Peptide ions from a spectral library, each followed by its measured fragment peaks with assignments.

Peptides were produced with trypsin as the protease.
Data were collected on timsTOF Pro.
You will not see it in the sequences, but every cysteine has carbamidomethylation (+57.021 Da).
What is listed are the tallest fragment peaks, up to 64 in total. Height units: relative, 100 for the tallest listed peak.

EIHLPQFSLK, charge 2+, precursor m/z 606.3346
223.151	6
260.197	9 <y2>
261.193	7
279.143	11
302.182	10
328.127	6
329.128	11
335.186	7
336.203	9
351.178	10 <b6-NH3++>
356.173	9
362.178	57 <b3-H2O>
363.164	9 <int. QFS>
363.175	10
364.229	10 <int. IHL>
371.480	7
376.174	9
380.188	54 <b3>
380.203	8
390.171	11
401.987	6
411.212	13
411.720	9
431.154	9
433.217	10
433.702	9
442.201	7
448.138	8
450.725	12
460.215	14 <int. PQFS>
471.287	11
475.256	26 <b4-H2O>
476.269	9 <y8-H2O++>
476.750	13 <b8++>
477.262	13 <y4-NH3>
485.775	12
493.274	24 <b4>
495.271	8
504.250	8
510.189	12
524.761	6
545.295	21
555.281	6
564.130	6
572.321	8 <b5-H2O>
587.312	9
623.360	6
631.303	7
669.382	9
700.365	7 <b6-H2O>
702.384	9 <y6-NH3>
718.361	9
718.385	10 <b6>
719.401	100 <y6>
719.435	7
720.419	7
721.426	11
744.177	7
745.196	8
814.465	10 <y7-H2O>
832.484	62 <y7>
890.503	6
953.470	10
969.537	13 <y8>
Assignment confidence: 99%

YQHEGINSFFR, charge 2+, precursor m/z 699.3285
267.108	3
275.095	3
289.108	3
292.125	4 <b2>
411.170	6 <b3-H2O>
413.160	3
423.160	5
429.184	21 <b3>
436.164	4
451.768	3
454.224	3
456.691	3 <b8-NH3++>
469.249	4 <y3>
530.230	7 <a4>
550.207	3
553.766	100 <y9++>
556.281	12 <y4>
558.224	13 <b4>
559.244	5
590.321	3
593.766	4
600.772	5
608.790	4 <y10-H2O++>
609.287	14 <y10-NH3++>
609.787	14 <y10-NH3++ 13C>
615.249	7 <b5>
617.799	8 <y10++>
618.300	9 <y10++ 13C>
623.784	7
643.805	3
653.304	5
670.320	21 <y5>
678.813	3
680.693	3
681.366	4
681.805	17
681.855	4
684.315	3
686.904	3
690.327	7 <precursor-H2O++>
690.365	4
690.807	8 <precursor-NH3++>
691.318	8
691.813	8
702.283	3
728.317	3
730.330	4
765.437	3
783.414	11
784.406	5
840.427	63 <y7>
843.370	4
883.493	7
885.511	3
901.502	3
902.497	5
902.516	6
951.469	5
969.466	52 <y8>
1077.475	3
1089.499	4 <y9-NH3>
1106.524	33 <y9>
1172.652	4
1300.691	3
Assignment confidence: 99%

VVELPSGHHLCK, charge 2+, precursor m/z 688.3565
201.121	5
243.132	6 <int. EL>
314.165	6
328.183	38 <b3>
329.191	5
419.182	6
420.230	5 <y3>
433.715	5
435.227	7
441.264	15 <b4>
468.220	5 <y8++>
468.262	4
469.218	6
480.215	5
516.227	4 <int. PSGHH>
524.765	6 <y9++>
525.267	22
548.229	6
548.309	6
557.284	5 <y4>
558.287	6
559.288	7
567.320	7
567.747	5
572.293	9
581.843	4
585.312	5
589.797	5
608.873	4
610.291	5
615.373	6
616.798	6
619.289	5
629.310	14 <int. PSGHHL>
638.821	10 <y11++>
643.315	5
657.206	5
681.334	9
690.357	14
746.346	5
751.361	8 <y6>
765.397	5
779.379	5
789.325	5
796.393	5
798.454	5
808.354	6
841.449	5
848.368	5
884.852	6
889.389	5
917.434	12 <y8-H2O>
920.427	7
935.443	100 <y8>
950.527	5
956.491	8 <b9>
999.519	24
1048.535	14 <y9>
1049.536	15 <y9 13C>
1051.517	6
1063.517	5
1147.601	6
1177.553	5
1177.575	14 <y10>
Assignment confidence: 99%

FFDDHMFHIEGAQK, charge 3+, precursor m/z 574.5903
241.113	21
261.144	28
267.147	49 <a2>
268.145	26
362.203	29
368.117	30 <int. DDH>
393.148	23
444.228	20
451.677	21
460.244	32
461.250	96
465.676	31
466.179	32
487.189	49
497.170	23
499.146	20
502.214	26
508.245	25
514.258	50 <y5-H2O>
515.234	22 <y5-NH3>
525.215	43
525.573	23
531.267	23
532.266	100 <y5>
533.212	28
539.710	26
543.771	21
559.308	25
560.316	51
577.157	33
585.740	25
599.292	34 <y10++>
599.790	35 <y10++ 13C>
615.254	20
618.227	27
634.255	38 <a5>
645.353	32 <y6>
646.221	62
651.272	24 <b10-H2O++>
658.299	23
662.245	39 <b5>
671.352	22
687.371	59
688.370	68
688.779	46 <b11++>
706.298	33
706.317	25
714.817	76
755.285	39
782.409	55 <y7>
783.280	55
787.852	65 <y13++>
793.285	22 <b6>
795.354	21
850.435	55
851.439	72
852.431	61
868.374	20
929.470	31 <y8>
931.352	28
961.477	32
979.488	58
1050.526	38
1060.517	27 <y9>
Assignment confidence: 99%